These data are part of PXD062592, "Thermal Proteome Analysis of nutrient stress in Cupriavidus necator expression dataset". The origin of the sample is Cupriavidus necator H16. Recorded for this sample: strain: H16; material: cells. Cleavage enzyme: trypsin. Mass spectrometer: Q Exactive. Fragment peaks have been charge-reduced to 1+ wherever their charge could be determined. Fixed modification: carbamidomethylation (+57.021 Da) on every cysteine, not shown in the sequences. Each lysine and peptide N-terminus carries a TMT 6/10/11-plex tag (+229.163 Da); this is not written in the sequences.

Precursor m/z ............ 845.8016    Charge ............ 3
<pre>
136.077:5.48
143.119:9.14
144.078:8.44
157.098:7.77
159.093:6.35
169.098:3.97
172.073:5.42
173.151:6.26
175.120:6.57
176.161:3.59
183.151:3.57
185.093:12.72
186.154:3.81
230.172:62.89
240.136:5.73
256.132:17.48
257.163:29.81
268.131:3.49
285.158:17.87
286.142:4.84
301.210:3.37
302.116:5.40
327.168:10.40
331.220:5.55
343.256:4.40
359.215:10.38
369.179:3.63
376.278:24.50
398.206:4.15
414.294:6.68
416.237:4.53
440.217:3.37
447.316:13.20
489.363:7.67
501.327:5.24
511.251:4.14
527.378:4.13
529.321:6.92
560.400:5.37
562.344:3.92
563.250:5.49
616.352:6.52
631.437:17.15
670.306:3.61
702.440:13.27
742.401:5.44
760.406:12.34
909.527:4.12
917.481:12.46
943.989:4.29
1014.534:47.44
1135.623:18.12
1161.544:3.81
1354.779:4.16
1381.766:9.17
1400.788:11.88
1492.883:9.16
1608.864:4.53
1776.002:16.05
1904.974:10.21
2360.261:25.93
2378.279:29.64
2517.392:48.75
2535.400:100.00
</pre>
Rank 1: no peptide assigned